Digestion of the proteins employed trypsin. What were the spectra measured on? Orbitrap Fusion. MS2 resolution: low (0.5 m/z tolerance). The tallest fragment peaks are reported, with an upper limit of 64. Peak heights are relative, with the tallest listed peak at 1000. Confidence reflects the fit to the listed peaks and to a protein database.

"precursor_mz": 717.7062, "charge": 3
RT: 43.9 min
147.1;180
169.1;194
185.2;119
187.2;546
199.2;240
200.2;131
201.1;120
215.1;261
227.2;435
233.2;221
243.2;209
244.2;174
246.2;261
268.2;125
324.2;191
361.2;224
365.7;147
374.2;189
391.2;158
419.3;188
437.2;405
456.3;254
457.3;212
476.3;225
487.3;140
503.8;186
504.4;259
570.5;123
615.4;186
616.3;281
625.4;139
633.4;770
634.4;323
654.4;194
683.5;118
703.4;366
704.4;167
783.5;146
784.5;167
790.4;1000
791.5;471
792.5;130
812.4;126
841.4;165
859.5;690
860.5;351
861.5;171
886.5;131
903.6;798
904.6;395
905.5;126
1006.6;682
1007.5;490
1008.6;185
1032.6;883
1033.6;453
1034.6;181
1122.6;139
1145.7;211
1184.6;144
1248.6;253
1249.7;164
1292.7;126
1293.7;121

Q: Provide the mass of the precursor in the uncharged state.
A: The expression (m/z − 1.00728) × 3 evaluates to 2150.097 Da.

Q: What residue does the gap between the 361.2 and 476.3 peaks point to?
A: Peak-to-peak difference 115.1; matches aspartate (D), residue mass 115.0.

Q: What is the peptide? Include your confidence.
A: EHGIPVPEFIEISNIDDVK, 0.99

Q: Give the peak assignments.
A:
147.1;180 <y1+>
169.1;194 <unknown>
185.2;119 <unknown>
187.2;546 <unknown>
199.2;240 <unknown>
200.2;131 <unknown>
201.1;120 <unknown>
215.1;261 <unknown>
227.2;435 <unknown>
233.2;221 <unknown>
243.2;209 <unknown>
244.2;174 <unknown>
246.2;261 <y2+>
268.2;125 <unknown>
324.2;191 <b3+>
361.2;224 <y3+>
365.7;147 <b7++>
374.2;189 <unknown>
391.2;158 <unknown>
419.3;188 <b4-H2O+>
437.2;405 <b4+>
456.3;254 <unknown>
457.3;212 <unknown>
476.3;225 <y4+>
487.3;140 <unknown>
503.8;186 <b9++>
504.4;259 <unknown>
570.5;123 <unknown>
615.4;186 <b6-H2O+>
616.3;281 <unknown>
625.4;139 <unknown>
633.4;770 <b6+>
634.4;323 <b6+ M+1>
654.4;194 <unknown>
683.5;118 <unknown>
703.4;366 <y6+>
704.4;167 <y6+ M+1>
783.5;146 <unknown>
784.5;167 <unknown>
790.4;1000 <y7+>
791.5;471 <y7+ M+1>
792.5;130 <unknown>
812.4;126 <unknown>
841.4;165 <b8-H2O+>
859.5;690 <b8+>
860.5;351 <b8+ M+1>
861.5;171 <unknown>
886.5;131 <y8-NH3+>
903.6;798 <y8+>
904.6;395 <y8+ M+1>
905.5;126 <unknown>
1006.6;682 <b9+>
1007.5;490 <b9+ M+1>
1008.6;185 <unknown>
1032.6;883 <y9+>
1033.6;453 <y9+ M+1>
1034.6;181 <unknown>
1122.6;139 <unknown>
1145.7;211 <y10+>
1184.6;144 <unknown>
1248.6;253 <b11+>
1249.7;164 <b11+ M+1>
1292.7;126 <y11+>
1293.7;121 <y11+ M+1>

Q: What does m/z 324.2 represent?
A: The peak at m/z 324.2 is assigned to b3+, which represents the first 3 residues (EHG), charge 1+.

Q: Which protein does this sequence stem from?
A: N5-carboxyaminoimidazole ribonucleotide synthase (purK, A9A5N1), residues 113 to 131.

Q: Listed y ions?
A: y1, y2, y3, y4, y6, y7, y8, y9, y10 and y11.